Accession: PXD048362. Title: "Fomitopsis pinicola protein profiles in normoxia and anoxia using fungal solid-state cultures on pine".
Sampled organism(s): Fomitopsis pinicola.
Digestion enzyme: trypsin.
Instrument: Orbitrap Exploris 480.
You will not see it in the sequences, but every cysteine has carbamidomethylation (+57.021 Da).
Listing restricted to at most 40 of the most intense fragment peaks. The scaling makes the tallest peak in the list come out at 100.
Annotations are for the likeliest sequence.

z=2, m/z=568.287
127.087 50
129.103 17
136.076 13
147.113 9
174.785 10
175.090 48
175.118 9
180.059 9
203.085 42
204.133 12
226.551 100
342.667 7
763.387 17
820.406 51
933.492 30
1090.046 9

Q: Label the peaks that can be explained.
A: y1+ +K (147.113); y2+ +G (204.133); y7+ (763.387); y8+ +G (820.406); y9+ +L (933.492); b2+ +AM (203.085); y1-H2O+ (129.103); a2+ (175.090)

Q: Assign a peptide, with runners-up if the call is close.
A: {"AMLGSEETIGK": 0.99}

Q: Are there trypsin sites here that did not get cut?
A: It has none.

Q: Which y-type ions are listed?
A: y1, y2, y7, y8 and y9.

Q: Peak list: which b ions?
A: b2.